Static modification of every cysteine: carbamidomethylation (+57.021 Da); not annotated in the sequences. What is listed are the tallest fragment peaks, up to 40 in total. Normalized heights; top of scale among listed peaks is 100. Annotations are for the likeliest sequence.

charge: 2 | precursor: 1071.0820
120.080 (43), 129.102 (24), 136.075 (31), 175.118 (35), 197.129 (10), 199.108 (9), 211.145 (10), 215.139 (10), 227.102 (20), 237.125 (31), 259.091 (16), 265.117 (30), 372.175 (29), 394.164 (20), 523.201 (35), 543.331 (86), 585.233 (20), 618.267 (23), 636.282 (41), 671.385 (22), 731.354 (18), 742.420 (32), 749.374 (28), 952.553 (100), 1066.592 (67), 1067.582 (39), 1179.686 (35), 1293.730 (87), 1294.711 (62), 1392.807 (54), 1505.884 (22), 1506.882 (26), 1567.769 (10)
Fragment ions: 175.12 = y1 +R | 543.33 = y5 | 671.39 = y6 +Q | 742.42 = y7 +A | 952.55 = y9 +PI | 1066.59 = y10 +N | 1179.69 = y11 +L | 1293.73 = y12 +N | 1392.81 = y13 +V | 1505.88 = y14 +L | 265.12 = b2 +TY | 394.16 = b3 +E | 523.20 = b4 +E | 636.28 = b5 +L | 749.37 = b6 +L | 618.27 = b5-H2O | 731.35 = b6-H2O | 237.13 = a2 | 211.15 = PI internal | 259.09 = EE internal | 372.18 = EEL internal | 136.08 = Y immonium | 1506.88 = y14 isotope
Match: TYEELLVNLNPIAQPLASR
Probability: 99%
Runners-up: none
Modifications: none
Calculated mass: 2140.1528 Da
Precursor mass error: -1.6 ppm
Matched intensity: 78%
Backbone bonds with an ion: 13 of 18
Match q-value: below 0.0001
Neutral mass: 2140.149 Da
Residues whose order the peaks leave open: T1-Y2, P11-I12, P15-S18

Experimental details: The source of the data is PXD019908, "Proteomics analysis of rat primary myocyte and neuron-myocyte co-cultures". Sampled organism(s): Rattus norvegicus. Protease for the digest: trypsin. Data acquired on Q Exactive.